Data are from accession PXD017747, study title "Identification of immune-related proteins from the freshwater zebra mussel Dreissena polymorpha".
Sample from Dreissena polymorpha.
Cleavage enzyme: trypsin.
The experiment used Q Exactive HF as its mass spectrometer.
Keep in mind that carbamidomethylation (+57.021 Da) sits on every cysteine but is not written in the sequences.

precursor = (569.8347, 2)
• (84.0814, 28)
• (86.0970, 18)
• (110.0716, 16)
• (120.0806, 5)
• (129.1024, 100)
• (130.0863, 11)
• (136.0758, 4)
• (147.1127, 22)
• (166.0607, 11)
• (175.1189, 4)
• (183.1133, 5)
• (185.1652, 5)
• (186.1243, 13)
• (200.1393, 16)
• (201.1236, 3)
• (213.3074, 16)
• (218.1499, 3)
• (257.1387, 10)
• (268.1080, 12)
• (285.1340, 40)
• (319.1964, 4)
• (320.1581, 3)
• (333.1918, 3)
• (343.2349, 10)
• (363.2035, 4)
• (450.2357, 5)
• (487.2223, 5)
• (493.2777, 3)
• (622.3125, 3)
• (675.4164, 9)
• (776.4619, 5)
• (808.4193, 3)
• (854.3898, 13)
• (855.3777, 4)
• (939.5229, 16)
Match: AKYTFGKPVK
Certainty: 99%
Mods: none
Monoisotopic mass: 1137.6546 Da
Explained intensity: 55%
Cleavages seen: 5 of 9
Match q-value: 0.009
Observed mass: 1137.655 Da
Order not shown by the fragments: A1-K2, F5-K7, P8-V9
Interpreted peaks: 84.0814: Imm-K-NH3; 120.0806: Imm-F; 129.1024: y1-H2O+; 130.0863: y1-NH3+; 136.0758: Imm-Y; 147.1127: y1+; 183.1133: b2-NH3+; 200.1393: b2+; 333.1918: int. FGK; 343.2349: y3+; 363.2035: b3+; 675.4164: y6+; 776.4619: y7+; 939.5229: y8+